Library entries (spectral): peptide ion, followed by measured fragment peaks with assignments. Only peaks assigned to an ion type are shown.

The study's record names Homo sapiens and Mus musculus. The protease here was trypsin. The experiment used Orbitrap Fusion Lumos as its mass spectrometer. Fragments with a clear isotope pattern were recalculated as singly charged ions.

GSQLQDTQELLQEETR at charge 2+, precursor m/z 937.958
175.12 16 y1
198.09 7 internal SQ-H2O
214.15 6 internal QL-CO
216.10 6 internal SQ
242.15 14 internal QL
244.09 5 internal QD
255.11 24 b3-H2O
258.11 8 internal QE
259.14 5 y2-NH3
273.12 23 b3
276.17 34 y2
386.20 9 b4
405.21 19 y3
474.18 6 internal DTQE
534.25 27 y4
644.30 6 y5-H2O
645.29 9 y5-NH3
662.31 36 y5
775.40 49 y6
888.48 51 y7
999.51 7 y8-H2O
1017.52 36 y8
1128.56 14 y9-NH3
1145.58 42 y9
1228.61 10 y10-H2O
1246.63 76 y10
1343.64 25 y11-H2O
1361.66 100 y11
1453.68 8 b13-NH3
1471.71 11 y12-H2O
1472.69 32 y12-NH3
1489.72 59 y12
1602.80 22 y13
Reliability: very high

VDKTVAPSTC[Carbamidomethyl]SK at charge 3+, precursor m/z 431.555
129.10 41 y1-H2O
130.09 7 y1-NH3
133.04 8 immonium C(cam)
147.11 14 y1
234.15 18 y2
343.20 7 b3
394.18 30 y3
416.25 17 a4
426.24 9 b4-H2O
444.25 11 b4
495.22 31 y4
525.30 10 b5-H2O
582.26 75 y5
614.35 12 b6
661.30 10 y6-H2O
679.31 100 y6
750.35 11 y7
Reliability: very high

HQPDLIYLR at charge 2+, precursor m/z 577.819
110.07 17 immonium H
136.08 8 immonium Y
175.12 10 y1
249.10 17 b2-NH3
266.13 31 b2
326.17 7 internal PDL
677.43 16 y5
889.52 100 y7
999.56 7 y8-H2O
1017.57 11 y8
Reliability: very high

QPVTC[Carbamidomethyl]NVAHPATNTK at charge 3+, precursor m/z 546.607
147.11 18 y1
208.11 9 b2-H2O
209.09 15 b2-NH3
248.16 14 y2
409.21 9 b4-NH3
631.34 100 y6
682.30 10 b6-H2O
768.39 22 y7
781.36 8 b7-H2O
839.43 15 y8
852.40 46 b8-H2O
1212.57 35 y11
1295.60 12 y12-H2O
1313.62 58 y12
1412.68 19 y13
Reliability: very high